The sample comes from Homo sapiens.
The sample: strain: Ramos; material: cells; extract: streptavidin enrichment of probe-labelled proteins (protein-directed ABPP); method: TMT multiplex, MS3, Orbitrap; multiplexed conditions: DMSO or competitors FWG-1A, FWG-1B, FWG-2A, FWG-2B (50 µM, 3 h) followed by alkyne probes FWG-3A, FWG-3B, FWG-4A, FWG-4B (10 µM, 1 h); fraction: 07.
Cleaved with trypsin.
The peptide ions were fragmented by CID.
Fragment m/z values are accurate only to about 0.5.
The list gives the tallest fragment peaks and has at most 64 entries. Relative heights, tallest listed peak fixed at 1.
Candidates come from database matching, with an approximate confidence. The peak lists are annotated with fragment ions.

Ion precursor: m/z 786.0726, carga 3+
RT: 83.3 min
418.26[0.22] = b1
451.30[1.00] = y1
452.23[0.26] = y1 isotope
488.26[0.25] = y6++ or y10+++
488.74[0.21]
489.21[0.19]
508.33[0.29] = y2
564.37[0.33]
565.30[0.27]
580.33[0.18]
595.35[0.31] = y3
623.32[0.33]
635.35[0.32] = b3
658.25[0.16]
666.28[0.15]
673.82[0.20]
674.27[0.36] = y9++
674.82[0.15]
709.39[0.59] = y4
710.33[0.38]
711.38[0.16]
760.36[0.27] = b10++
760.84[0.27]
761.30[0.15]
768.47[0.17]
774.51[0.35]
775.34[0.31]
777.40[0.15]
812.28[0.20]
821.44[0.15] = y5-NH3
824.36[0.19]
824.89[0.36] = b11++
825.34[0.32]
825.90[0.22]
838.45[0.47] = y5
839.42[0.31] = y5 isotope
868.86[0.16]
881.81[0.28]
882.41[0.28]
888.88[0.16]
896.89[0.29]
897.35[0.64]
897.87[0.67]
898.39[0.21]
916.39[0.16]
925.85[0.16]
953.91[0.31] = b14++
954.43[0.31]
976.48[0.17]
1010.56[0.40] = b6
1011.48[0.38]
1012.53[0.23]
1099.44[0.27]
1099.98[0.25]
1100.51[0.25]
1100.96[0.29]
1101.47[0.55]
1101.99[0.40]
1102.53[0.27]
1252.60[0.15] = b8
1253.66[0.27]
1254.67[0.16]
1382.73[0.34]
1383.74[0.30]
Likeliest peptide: [+304.2071]-IC[+57.0215]GFLDIEEHENSGK[+304.2071], probability 99%
PTMs: a TMTpro tag on the N-terminus, carbamidomethylation on C2 and a TMTpro tag on K15
Molecular formula: C90[13C]14H164N22[15N]4O33S
Calculated monoisotopic mass: 2355.2026 Da
Precursor mass error: -2.8 ppm
Explained intensity: 33%
Bond coverage: 9 of 14
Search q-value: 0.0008
Measured neutral mass: 2355.196 Da
Residues the ladder does not order: C2-G3, F4-D6, I7-E8, E9-H10